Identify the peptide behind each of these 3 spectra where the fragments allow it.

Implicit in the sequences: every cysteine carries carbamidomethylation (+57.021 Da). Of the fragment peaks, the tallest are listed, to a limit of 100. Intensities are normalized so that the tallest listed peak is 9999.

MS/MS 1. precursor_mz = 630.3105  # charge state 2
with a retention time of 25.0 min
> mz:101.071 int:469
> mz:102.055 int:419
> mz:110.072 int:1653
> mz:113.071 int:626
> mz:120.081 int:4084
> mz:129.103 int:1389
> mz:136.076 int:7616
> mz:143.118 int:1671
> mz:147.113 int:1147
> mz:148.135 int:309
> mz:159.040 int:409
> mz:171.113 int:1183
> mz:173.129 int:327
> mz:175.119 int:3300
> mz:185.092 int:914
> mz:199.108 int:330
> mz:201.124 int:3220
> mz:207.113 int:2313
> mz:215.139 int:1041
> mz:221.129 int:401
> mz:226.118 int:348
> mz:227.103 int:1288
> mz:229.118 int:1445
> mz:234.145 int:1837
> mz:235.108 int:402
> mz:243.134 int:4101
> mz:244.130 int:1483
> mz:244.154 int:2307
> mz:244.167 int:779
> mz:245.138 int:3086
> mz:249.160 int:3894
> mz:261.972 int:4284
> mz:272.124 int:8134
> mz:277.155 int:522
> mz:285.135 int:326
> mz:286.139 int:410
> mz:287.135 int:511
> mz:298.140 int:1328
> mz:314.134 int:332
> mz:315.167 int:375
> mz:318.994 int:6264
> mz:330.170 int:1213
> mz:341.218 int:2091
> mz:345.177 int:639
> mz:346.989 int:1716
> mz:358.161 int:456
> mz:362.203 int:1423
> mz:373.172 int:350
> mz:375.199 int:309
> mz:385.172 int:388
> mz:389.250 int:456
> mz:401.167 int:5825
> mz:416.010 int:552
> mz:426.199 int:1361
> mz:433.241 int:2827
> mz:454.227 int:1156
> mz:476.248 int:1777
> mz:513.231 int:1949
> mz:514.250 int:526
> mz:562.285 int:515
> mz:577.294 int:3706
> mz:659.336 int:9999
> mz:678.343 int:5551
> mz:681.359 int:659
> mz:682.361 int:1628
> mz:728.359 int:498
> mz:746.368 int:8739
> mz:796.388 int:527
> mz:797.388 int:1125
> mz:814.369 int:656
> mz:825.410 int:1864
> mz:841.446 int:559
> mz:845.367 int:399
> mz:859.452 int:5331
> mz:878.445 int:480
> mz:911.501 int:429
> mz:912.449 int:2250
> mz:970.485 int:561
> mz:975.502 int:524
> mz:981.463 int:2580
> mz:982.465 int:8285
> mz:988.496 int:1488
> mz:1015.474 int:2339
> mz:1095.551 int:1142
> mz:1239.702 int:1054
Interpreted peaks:
y1 +K 147.11
y2 +S 234.15
y3 +Q 362.20
y4 +A 433.24
y5 +E 562.29
y6 +P 659.34
y6 2+ 330.17
y7 +S 746.37
y8 +L 859.45
y9 +E 988.50
b1 +[Carbamyl]-D 159.04
b2 +I 272.12
b3 +E 401.17
b4 +L 514.25
y1-H2O 129.10
y3-NH3 345.18
y7-H2O 728.36
y8-H2O 841.45
y9-H2O 970.49
a2 244.13
a3 373.17
int. AQS 287.14
int. PEA 298.14
int. SPE 314.13
int. SPEA 385.17
int. PEAQ 426.20
int. PEAQS 513.23
imm Q 101.07
imm E 102.06
Peptide call: [Carbamyl]-DIELSPEAQSK
Probability correct: 0.85
Next best: something else, probability 0.15
Precursor mass error: +1.9 ppm
Cleavages seen: 10 of 10
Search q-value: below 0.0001
Protein's organism: Mus musculus

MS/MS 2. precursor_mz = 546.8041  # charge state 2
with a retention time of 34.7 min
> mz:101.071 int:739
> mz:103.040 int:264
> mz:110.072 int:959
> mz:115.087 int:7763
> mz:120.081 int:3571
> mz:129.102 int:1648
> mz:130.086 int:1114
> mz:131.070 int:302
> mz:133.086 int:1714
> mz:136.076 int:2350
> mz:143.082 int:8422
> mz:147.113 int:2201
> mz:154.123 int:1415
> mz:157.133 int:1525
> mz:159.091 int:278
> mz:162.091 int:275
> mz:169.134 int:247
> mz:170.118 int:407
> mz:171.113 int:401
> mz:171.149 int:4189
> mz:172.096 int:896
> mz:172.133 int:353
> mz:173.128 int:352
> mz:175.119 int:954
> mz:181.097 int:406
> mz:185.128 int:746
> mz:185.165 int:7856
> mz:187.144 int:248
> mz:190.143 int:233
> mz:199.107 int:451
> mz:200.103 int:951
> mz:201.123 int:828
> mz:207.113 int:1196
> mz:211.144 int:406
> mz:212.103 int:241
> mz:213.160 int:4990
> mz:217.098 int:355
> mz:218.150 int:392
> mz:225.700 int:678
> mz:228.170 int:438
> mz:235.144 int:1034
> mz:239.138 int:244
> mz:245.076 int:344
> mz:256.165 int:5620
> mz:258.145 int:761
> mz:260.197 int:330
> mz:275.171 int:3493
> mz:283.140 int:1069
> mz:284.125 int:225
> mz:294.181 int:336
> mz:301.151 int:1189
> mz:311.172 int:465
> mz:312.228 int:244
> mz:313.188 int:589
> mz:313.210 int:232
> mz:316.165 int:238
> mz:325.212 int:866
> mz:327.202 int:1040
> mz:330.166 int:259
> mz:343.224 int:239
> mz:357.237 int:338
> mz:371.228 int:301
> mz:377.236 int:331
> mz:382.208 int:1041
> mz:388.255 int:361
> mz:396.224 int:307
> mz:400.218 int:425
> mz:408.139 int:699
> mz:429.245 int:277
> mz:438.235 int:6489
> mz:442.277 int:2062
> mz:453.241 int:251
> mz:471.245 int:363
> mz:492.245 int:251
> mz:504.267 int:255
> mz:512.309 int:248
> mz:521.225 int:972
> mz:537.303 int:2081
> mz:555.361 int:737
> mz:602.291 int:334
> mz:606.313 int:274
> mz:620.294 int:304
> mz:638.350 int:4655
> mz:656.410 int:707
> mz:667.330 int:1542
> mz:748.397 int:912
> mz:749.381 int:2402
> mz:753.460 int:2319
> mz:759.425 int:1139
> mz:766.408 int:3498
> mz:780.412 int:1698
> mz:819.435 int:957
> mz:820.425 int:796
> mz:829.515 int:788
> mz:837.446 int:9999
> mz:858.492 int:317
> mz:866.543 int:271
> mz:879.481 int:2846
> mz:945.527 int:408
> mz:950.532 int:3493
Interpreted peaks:
y1 +K 147.11
y2 +A 218.15
y3 +G 275.17
y4 +Y 438.24
y5 +V 537.30
y6 +T 638.35
y7 +Q 766.41
y8 +A 837.45
y9 +I 950.53
b1 +[Carbamyl]-V 143.08
b2 +I 256.17
b3 +A 327.20
y1-H2O 129.10
y1-NH3 130.09
y2-NH3 201.12
y3-NH3 258.15
y7-H2O 748.40
y7-NH3 749.38
y8-H2O 819.44
y8-NH3 820.43
a1 115.09
a2 228.17
int. IA-CO 157.13
int. IA 185.13
int. AQ 200.10
int. AQT-H2O 283.14
int. AQT 301.15
int. IAQ 313.19
int. AQTV 400.22
int. QTVY 492.25
imm Q 101.07
imm Y 136.08
Peptide call: [Carbamyl]-VIAQTVYGAK
Probability correct: 0.80
Next best: something else, probability 0.20

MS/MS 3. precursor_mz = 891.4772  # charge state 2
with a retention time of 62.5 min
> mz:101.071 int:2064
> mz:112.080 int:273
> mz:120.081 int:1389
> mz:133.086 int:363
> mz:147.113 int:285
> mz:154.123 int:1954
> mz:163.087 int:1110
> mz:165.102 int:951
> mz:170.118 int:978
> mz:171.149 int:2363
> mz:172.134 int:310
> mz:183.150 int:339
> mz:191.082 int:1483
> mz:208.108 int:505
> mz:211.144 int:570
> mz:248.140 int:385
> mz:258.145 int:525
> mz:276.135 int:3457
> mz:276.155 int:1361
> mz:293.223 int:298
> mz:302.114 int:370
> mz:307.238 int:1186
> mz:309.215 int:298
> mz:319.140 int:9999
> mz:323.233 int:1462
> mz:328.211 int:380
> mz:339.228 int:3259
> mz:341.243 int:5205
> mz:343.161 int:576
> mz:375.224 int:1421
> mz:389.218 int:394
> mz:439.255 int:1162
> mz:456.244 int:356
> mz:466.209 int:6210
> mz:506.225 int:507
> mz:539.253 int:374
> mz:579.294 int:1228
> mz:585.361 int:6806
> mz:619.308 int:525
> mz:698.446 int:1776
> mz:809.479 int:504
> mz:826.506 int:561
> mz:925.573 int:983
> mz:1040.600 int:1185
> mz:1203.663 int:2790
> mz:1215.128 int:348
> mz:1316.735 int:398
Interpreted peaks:
y1 +K 147.11
y2 +E 276.16
y3 +V 375.22
y5 +PI 585.36
y6 +L 698.45
y7 +Q 826.51
y8 +V 925.57
y9 +D 1040.60
y10 +Y 1203.66
b1 +[Carbamyl]-F 191.08
b2 +Q 319.14
b3 +F 466.21
b4 +L 579.29
y2-H2O 258.15
y7-NH3 809.48
b2-NH3 302.11
a1 163.09
int. LP-CO 183.15
int. LP 211.14
int. QF-CO 248.14
int. QF 276.14
int. DVQ 343.16
int. QFL 389.22
int. PIVE 439.26
int. DVQL 456.24
int. YDVQ 506.23
int. FLYD 539.25
imm Q 101.07
imm F 120.08
Peptide call: [Carbamyl]-FQFLYDVQLPIVEK
Probability correct: 0.90
Precursor mass error: -0.1 ppm
Cleavages seen: 12 of 13
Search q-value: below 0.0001
Protein's organism: Mus musculus

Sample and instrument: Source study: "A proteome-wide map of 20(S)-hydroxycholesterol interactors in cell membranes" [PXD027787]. Source organism: Mus musculus. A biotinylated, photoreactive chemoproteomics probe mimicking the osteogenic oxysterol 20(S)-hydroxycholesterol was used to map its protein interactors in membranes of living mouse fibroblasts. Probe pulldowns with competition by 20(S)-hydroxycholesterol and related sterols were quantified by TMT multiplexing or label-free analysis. Conditions of this sample: strain: NIH3T3; material: cell lysate; extract: biotinylated 20(S)-hydroxycholesterol probe pulldown. The proteins underwent trypsin digestion. The fragments were produced by HCD.